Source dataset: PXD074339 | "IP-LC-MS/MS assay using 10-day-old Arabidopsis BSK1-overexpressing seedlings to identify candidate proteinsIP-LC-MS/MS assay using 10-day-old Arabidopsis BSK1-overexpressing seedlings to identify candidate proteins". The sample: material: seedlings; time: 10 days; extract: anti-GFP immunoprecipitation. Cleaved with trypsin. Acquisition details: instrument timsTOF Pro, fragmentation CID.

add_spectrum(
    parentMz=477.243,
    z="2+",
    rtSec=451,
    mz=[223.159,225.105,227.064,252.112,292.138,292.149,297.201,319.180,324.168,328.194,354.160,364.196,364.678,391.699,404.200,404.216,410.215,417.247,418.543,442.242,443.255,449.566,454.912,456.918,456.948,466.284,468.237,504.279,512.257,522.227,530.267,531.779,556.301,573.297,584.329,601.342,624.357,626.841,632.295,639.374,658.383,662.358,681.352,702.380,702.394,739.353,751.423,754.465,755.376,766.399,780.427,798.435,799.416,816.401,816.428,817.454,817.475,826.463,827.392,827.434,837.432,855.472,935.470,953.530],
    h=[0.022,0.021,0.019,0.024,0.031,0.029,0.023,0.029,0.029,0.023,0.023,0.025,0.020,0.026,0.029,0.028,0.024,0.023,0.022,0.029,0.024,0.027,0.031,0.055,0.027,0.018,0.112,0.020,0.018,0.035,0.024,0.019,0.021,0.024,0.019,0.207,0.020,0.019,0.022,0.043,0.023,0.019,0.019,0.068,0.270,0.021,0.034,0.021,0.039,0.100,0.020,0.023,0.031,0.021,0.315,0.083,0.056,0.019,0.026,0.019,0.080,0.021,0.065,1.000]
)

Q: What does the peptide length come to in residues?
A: Its length is 8 residues.

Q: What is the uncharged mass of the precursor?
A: The m/z less the proton mass (1.00728), all multiplied by 2, is 952.471 Da.

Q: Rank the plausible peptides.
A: HNTPSRLE
Conf.: 98%

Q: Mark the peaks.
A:
b2: 252.11
y3: 417.25
int. TPSR: 442.24
prec-H2O++: 468.24
y4: 504.28
y5: 601.34
y6: 702.38
y7: 816.43

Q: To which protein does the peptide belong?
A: Large ribosomal subunit protein bL33c (rpl33, P56796), residues 40 to 47.

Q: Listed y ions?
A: y3, y4, y5, y6 and y7.